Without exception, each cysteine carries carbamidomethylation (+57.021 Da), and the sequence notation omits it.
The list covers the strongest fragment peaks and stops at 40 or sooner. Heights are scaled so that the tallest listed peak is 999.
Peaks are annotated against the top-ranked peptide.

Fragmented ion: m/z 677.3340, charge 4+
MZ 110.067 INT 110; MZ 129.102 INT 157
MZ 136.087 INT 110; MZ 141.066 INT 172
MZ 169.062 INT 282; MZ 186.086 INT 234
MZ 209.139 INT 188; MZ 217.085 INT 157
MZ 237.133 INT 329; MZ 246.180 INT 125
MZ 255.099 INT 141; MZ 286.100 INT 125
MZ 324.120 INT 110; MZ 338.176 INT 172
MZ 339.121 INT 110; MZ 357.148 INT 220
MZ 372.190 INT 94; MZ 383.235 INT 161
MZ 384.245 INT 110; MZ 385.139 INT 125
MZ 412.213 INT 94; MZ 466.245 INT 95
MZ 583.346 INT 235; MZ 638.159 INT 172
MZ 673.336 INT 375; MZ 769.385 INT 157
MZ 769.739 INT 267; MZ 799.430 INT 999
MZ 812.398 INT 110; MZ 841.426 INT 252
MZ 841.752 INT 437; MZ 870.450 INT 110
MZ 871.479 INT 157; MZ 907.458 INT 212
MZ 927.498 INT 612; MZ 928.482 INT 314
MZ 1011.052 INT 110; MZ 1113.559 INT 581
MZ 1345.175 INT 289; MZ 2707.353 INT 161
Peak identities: 799.430 -> y7, 927.498 -> y9, 1113.559 -> y11, 237.133 -> internal-HV, 169.062 -> b2-NH3, 841.426 -> y17-NH3^2, 583.346 -> y5, 186.086 -> b2, 209.139 -> internal-HV-CO, 383.235 -> y3, 129.102 -> y1-H2O, 246.180 -> y2, 385.139 -> b4-NH3, 870.450 -> y8
First choice: ANSEATLGTYKGDATLGEGASESLHVK
Chance of being right: 90%
Mods: none
Formula: C114H184N32O44
Precursor mass error: -2.8 ppm
Bond coverage: 8 of 26

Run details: Recorded for this sample: organism: Hordeum vulgare; material: seed embryo; extract: phosphopeptide enrichment (HAMMOC). Peptides were generated by digestion with trypsin. Measured on TripleTOF 5600.